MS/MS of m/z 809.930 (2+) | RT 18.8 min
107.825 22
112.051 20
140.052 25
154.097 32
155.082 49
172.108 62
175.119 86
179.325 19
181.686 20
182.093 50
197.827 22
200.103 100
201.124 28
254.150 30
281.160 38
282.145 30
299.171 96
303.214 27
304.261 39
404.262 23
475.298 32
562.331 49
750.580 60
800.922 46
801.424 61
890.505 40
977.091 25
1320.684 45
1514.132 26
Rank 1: QAVTNSQNTLSATKR (very strong)
Elemental formula: C65H115N23O25; Calculated monoisotopic mass: 1617.8434 Da; Measured neutral mass: 1617.845 Da; Order not shown by the fragments: Q1-A2, T4-Q7, N8-L10
Peak identities:
107.825 22 unassigned
112.051 20 unassigned
140.052 25 unassigned
154.097 32 unassigned
155.082 49 unassigned
172.108 62 a2
175.119 86 y1
179.325 19 unassigned
181.686 20 unassigned
182.093 50 b2-H2O
197.827 22 unassigned
200.103 100 b2
201.124 28 int(VT)
254.150 30 unassigned
281.160 38 b3-H2O
282.145 30 b3-NH3
299.171 96 b3
303.214 27 y2
304.261 39 unassigned
404.262 23 y3
475.298 32 y4
562.331 49 y5
750.580 60 unassigned
800.922 46 parent-H2O++
801.424 61 parent-H2O++ 13C
890.505 40 y8
977.091 25 unassigned
1320.684 45 y12
1514.132 26 unassigned

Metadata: Species: Macrostomum lignano. Recorded for this sample: strain: DV1. The digesting enzyme was trypsin. Mass spectrometer Q Exactive, fragmentation HCD.